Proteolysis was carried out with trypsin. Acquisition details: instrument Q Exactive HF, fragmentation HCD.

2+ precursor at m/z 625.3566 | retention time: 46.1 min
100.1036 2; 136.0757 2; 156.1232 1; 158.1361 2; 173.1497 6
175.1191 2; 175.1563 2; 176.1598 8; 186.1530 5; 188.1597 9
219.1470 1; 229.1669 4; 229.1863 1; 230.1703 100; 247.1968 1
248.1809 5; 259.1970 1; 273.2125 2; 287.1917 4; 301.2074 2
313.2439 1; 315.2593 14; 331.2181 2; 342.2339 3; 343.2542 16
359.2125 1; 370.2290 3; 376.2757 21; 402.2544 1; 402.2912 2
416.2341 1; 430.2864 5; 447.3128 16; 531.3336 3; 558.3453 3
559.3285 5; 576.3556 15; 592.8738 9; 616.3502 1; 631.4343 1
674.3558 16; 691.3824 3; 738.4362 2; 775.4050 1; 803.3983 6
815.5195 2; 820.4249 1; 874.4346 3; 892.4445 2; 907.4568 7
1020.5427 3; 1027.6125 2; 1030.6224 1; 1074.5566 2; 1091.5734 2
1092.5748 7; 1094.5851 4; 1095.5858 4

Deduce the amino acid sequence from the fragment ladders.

The precursor ion at m/z 625.3566 carries charge 2+, so its neutral mass is 1248.699 Da.

y series, read from the C-terminus, starting from water plus a proton (19.018):
y1 376.2757: +357.2579 = K(+229.16)
y2 447.3128: +71.0371 = A
y3 576.3556: +129.0428 = E
y4 691.3824: +115.0268 = D
y5 820.4249: +129.0425 = E
y6 907.4568: +87.0319 = S
Last y ion to MH+: 342.25 = L/I with the terminal +229.16

b ions in order from the N-terminus, measured from a proton (1.007):
b1 343.2542: +342.2469 = L/I with the terminal +229.16
b2 430.2864: +87.0322 = S
b3 559.3285: +129.0421 = E
b4 674.3558: +115.0273 = D
b5 803.3983: +129.0425 = E
b6 874.4346: +71.0363 = A
Last b -> MH+ - H2O (whole peptide): 357.26 = K(+229.16)

The spectrum is assigned to [TMT6plex]-LSEDEAK[TMT6plex], calculated mass 1248.697 Da. The ladders do not distinguish L from I.

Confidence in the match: 99%
Labelled peaks: 230.1703 = intact tag, 315.2593 = a_1, 343.2542 = b_1, 376.2757 = y_1, 402.2912 = a_2, 430.2864 = b_2, 447.3128 = y_2, 531.3336 = a_3, 558.3453 = y_3-H2O, 559.3285 = b_3, 576.3556 = y_3, 616.3502 = precursor-H2O++, 674.3558 = b_4, 691.3824 = y_4, 775.4050 = a_5, 803.3983 = b_5, 820.4249 = y_5, 874.4346 = b_6, 907.4568 = y_6